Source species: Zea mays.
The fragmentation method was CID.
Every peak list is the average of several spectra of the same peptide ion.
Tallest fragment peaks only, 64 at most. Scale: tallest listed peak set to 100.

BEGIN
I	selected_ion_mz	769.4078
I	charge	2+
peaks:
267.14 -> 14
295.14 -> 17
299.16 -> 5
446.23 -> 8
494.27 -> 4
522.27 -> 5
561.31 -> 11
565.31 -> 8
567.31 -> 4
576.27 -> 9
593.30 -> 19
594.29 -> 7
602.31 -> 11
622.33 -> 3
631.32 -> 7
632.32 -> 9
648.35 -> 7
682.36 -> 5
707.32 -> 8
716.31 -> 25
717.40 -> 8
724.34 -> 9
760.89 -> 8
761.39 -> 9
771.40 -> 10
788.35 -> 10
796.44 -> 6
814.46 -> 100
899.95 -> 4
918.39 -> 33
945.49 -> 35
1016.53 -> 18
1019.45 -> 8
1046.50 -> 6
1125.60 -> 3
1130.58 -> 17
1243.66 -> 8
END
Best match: FFLNAMPGVLEATK
Match probability: 99%
Calculated mass: 1536.8010 Da
Backbone bonds with an ion: 7 of 13
Labelled peaks: 561.31 = y5; 717.40 = y7; 814.46 = y8; 945.49 = y9; 1016.53 = y10; 1130.58 = y11; 1243.66 = y12; 622.33 = y12^2; 295.14 = b2; 522.27 = b4; 593.30 = b5; 724.34 = b6; 796.44 = y8-H2O; 576.27 = b5-NH3; 707.32 = b6-NH3; 267.14 = a2; 494.27 = a4; 565.31 = a5; 760.89 = precursor-NH3^2; 299.16 = internal LNA; 446.23 = internal FLNA; 567.31 = internal PGVLEA; 594.29 = b5+i; 761.39 = precursor-NH3^2+i